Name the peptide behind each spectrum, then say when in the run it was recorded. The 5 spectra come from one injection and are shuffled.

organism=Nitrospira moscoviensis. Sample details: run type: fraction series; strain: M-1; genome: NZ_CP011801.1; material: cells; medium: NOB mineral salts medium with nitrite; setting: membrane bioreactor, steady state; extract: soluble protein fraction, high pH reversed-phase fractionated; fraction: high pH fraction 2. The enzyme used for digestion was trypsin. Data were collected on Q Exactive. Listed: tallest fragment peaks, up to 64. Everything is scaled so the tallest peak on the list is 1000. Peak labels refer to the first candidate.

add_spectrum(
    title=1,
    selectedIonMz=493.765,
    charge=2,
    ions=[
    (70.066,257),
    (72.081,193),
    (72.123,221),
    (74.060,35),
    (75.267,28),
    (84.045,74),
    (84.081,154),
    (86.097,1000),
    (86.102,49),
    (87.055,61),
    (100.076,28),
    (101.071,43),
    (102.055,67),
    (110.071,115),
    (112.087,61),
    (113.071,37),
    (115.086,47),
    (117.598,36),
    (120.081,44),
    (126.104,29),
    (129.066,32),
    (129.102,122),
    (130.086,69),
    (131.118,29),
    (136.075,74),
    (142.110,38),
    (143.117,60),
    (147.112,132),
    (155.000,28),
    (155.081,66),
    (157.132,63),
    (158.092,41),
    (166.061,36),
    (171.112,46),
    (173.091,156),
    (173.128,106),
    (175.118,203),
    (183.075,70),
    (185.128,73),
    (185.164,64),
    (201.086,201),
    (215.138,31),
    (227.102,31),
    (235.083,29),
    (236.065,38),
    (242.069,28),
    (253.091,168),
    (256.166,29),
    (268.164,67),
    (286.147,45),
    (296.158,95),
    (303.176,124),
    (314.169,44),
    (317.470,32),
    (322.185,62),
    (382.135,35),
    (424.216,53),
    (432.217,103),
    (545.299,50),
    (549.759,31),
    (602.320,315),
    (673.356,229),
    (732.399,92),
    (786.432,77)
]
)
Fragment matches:
175.118: y1 +R
303.176: y3 +GA
432.217: y4 +E
545.299: y5 +L
602.320: y6 +G
673.356: y7 +A
786.432: y8 +L
201.086: b2 +EA
314.169: b3 +L
158.092: y1-NH3
286.147: y3-NH3
183.075: b2-H2O
296.158: b3-H2O
424.216: b5-H2O
102.055: a1
173.091: a2
101.071: internal AG-CO
129.066: internal AG
143.117: internal GL-CO
157.132: internal AL-CO
171.112: internal GL
185.128: internal AL
256.166: internal ALA
84.045: immonium E-H2O
86.097: immonium L/I
112.087: immonium R-NH3
Leading candidate: EALAGLEGAR - confident, 99%
RT (min): 33.9

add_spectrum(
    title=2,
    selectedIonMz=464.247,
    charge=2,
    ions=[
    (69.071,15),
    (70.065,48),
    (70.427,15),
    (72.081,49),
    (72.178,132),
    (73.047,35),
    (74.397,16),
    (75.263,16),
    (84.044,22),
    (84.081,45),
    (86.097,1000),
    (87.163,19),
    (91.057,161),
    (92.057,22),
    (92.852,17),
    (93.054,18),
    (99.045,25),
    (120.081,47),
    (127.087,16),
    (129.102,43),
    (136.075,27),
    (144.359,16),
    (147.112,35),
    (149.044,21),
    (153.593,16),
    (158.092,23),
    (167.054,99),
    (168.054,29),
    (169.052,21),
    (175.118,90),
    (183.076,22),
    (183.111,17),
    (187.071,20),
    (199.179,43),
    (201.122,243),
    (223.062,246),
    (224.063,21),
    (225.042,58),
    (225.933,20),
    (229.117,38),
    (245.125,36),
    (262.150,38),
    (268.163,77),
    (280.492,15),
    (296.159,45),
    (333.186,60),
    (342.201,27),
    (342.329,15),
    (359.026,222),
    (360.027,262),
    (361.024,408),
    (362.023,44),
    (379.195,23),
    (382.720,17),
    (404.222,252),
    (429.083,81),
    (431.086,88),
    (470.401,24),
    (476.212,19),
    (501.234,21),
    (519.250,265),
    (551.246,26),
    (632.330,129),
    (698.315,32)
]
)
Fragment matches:
175.118: y1 +R
262.150: y2 +S
333.186: y3 +A
404.222: y4 +A
519.250: y5 +D
632.330: y6 +L
183.076: b2 +[-17.0265]-QA
296.159: b3 +I
158.092: y1-NH3
245.125: y2-NH3
501.234: y5-H2O
84.044: a1
268.163: a3
187.071: internal DA
201.122: internal LD-CO
229.117: internal LD
342.201: internal ILD
86.097: immonium L/I
Leading candidate: [-17.0265]-QAILDAASR - confident, 99%
RT (min): 50.1

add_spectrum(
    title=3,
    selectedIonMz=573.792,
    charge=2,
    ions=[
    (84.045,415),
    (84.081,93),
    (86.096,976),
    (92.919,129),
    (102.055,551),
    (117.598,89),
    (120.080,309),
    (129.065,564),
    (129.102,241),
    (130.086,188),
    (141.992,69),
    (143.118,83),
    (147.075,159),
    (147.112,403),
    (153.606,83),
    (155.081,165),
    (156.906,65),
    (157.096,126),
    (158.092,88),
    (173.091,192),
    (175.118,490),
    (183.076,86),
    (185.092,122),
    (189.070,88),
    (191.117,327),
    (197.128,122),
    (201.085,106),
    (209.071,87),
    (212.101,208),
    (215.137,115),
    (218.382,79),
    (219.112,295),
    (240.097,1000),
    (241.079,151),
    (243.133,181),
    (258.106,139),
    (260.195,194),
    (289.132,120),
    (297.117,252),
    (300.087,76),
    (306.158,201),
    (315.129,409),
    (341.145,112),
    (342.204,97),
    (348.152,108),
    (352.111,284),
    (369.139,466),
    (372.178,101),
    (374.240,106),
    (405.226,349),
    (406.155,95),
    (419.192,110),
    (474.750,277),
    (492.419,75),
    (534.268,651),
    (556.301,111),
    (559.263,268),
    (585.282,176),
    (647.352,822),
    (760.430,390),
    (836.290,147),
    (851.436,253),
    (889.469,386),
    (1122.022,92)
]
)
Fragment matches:
175.118: y1 +R
306.158: y2 +M
405.226: y3 +V
534.268: y4 +E
647.352: y5 +L
760.430: y6 +L
889.469: y7 +E
258.106: b2 +EQ
158.092: y1-NH3
289.132: y2-NH3
240.097: b2-H2O
241.079: b2-NH3
369.139: b3-H2O
102.055: a1
215.137: internal EL-CO
243.133: internal EL
84.045: immonium E-H2O
86.096: immonium L/I
Leading candidate: EQELLEVMR - confident, 99%
RT (min): 55.4

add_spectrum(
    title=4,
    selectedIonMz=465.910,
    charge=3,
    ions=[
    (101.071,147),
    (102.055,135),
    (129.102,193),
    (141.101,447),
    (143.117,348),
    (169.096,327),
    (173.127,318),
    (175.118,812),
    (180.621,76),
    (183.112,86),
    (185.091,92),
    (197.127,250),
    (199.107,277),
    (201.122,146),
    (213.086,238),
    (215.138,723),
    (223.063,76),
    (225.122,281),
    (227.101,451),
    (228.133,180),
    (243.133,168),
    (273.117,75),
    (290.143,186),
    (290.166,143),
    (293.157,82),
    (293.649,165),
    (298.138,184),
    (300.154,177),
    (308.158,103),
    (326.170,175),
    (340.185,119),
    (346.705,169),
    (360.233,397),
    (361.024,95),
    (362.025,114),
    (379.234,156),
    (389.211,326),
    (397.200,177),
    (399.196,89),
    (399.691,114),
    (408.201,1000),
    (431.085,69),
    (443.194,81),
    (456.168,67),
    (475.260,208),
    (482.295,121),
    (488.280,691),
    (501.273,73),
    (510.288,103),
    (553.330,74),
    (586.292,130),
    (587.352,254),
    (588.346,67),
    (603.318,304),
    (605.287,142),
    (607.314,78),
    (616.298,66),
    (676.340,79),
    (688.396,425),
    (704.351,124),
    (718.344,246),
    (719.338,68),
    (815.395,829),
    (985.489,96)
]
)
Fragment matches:
175.118: y1 +R
360.233: y3 +GK
180.621: y3²⁺
475.260: y4 +D
603.318: y5 +Q
718.344: y6 +D
815.395: y7 +P
408.201: y7²⁺
169.096: b2 +AP
298.138: b3 +E
586.292: y5-NH3
293.157: y5-H2O²⁺
293.649: y5-NH3²⁺
399.196: y7-H2O²⁺
399.691: y7-NH3²⁺
141.101: a2
300.154: internal ELG
326.170: internal IPD
340.185: internal PEL
456.168: internal PDQD
510.288: internal PELGI
101.071: immonium Q
102.055: immonium E
Leading candidate: APELGIPDQDGKR - confident, 99%
RT (min): 33.0

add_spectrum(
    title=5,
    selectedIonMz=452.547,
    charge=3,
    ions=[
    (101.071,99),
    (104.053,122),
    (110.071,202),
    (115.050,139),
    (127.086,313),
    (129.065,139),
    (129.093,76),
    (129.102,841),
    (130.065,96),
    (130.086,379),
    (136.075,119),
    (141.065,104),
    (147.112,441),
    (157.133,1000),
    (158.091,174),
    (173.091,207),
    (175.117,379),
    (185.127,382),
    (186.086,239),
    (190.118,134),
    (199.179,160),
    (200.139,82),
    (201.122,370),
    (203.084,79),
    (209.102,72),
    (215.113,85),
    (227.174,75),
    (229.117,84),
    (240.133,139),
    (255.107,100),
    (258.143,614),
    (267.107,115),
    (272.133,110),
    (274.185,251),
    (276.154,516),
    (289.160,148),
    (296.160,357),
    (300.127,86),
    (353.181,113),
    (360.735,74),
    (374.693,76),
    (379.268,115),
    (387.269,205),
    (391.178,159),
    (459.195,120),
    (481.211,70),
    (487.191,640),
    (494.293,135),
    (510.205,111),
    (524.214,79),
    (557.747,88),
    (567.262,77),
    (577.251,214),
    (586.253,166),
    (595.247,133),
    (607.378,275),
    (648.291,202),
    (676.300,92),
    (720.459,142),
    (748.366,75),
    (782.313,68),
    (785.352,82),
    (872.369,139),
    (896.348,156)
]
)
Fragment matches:
147.112: y1 +K
276.154: y2 +E
391.178: y3 +D
577.251: y4 +W
648.291: y5 +A
785.352: y6 +H
872.369: y7 +S
557.747: y11²⁺
586.253: y12²⁺ +G
185.127: b2 +LA
129.102: y1-H2O
130.086: y1-NH3
258.143: y2-H2O
130.065: y2-NH3²⁺
157.133: a2
186.086: internal AGG
510.205: internal HAWD
110.071: immonium H
Leading candidate: LAGGGGASHAWDEK - confident, 99%
RT (min): 21.3